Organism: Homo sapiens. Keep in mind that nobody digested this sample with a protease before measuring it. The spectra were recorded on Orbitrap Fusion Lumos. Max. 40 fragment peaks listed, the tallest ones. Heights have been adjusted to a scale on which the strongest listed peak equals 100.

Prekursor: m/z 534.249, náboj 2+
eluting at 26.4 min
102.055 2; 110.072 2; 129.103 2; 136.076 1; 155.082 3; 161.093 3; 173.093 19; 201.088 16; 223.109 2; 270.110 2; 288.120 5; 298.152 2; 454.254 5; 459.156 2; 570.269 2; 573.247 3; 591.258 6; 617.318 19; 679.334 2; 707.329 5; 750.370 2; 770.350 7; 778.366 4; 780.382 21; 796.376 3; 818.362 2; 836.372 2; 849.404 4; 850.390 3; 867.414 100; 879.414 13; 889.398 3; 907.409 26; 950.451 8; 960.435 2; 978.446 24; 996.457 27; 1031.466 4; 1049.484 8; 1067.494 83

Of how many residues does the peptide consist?
Residues: 9.

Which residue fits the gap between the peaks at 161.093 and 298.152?
A gap of 137.059 fits histidine (H), residue mass 137.059.

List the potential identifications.
AESYYRHAA - confident, 99%

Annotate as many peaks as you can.
102.055 [immonium E], 110.072 [immonium H], 136.076 [immonium Y], 161.093 [y2], 173.093 [a2], 201.088 [b2], 270.110 [b3-H2O], 288.120 [b3], 298.152 [y3], 454.254 [y4], 570.269 [internal-SYYR], 617.318 [y5], 770.350 [b6], 780.382 [y6], 849.404 [y7-H2O], 850.390 [y7-NH3], 867.414 [y7], 879.414 [a7], 889.398 [b7-H2O], 907.409 [b7], 950.451 [a8], 960.435 [b8-H2O], 978.446 [b8], 996.457 [y8], 1067.494 [precursor]

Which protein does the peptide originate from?
Nonsense-mediated mRNA decay factor SMG7 (SMG7, Q92540), residues 171 to 179.

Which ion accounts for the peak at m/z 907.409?
The annotation at m/z 907.409 is b7, which stands for the first 7 residues (AESYYRH), charge 1+.

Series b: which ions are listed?
b2, b3, b6, b7 and b8.

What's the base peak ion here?
m/z 867.414 = y7; the last 7 residues (SYYRHAA), charge 1+.